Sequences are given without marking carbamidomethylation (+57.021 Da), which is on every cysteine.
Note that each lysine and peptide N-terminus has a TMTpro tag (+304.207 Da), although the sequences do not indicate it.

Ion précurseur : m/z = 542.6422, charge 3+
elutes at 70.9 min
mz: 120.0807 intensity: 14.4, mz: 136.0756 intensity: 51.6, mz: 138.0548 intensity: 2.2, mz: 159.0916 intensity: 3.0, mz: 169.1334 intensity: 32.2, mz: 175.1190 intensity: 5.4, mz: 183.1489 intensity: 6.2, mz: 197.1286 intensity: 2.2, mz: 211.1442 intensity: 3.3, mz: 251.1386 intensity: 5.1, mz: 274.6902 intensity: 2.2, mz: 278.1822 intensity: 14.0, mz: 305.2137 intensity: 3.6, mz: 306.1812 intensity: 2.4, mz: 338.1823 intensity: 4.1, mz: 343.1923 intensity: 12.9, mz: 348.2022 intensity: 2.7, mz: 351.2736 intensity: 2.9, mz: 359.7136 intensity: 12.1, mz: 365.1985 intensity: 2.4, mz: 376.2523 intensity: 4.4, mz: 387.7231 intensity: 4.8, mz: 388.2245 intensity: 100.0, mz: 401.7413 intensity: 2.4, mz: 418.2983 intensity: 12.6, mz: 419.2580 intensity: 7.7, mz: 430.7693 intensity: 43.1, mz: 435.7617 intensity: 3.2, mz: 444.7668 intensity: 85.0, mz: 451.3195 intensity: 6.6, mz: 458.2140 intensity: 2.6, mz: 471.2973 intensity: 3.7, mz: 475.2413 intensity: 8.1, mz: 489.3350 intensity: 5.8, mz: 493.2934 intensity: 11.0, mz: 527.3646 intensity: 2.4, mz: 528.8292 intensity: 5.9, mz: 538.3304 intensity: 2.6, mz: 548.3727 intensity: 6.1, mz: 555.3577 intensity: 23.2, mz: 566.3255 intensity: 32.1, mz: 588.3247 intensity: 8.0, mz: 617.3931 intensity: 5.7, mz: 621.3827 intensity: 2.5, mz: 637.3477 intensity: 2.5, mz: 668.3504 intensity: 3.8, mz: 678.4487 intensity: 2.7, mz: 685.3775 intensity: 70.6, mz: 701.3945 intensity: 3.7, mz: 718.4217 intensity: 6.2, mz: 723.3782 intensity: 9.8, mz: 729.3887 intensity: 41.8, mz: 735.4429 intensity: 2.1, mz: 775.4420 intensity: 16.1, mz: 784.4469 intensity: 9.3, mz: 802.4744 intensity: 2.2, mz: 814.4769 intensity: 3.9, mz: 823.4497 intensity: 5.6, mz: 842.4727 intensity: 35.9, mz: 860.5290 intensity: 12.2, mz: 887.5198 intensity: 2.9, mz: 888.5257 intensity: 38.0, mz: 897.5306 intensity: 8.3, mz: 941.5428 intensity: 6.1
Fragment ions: 175.12 y1, 338.18 y2, 475.24 y3, 588.32 y4, 685.38 y5, 343.19 y5^2+, 784.45 y6, 897.53 y7, 419.26 b1, 566.33 b2, 729.39 b3, 842.47 b4, 941.54 b5, 458.21 y3-NH3, 668.35 y5-NH3, 538.33 a2, 701.39 a3, 814.48 a4, 348.20 internal PLH, 120.08 Imm-F, 136.08 Imm-Y, 305.21 intact tag
Peptide call: NFYLVPLHYR (almost certain, 99%)
Calculated monoisotopic mass: 1624.9050 Da; Error: -0.2 ppm; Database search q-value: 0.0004; Organism: Mus musculus; Observed mass: 1624.905 Da; Cleavage: one end was not made by the enzyme; Order taken from the database: none

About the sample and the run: The biological source of the sample is Mus musculus. Sample conditions: extract: streptavidin-enriched biotinylated proteins; fraction: fraction 11. Digestion was done with trypsin. Fragmentation: HCD.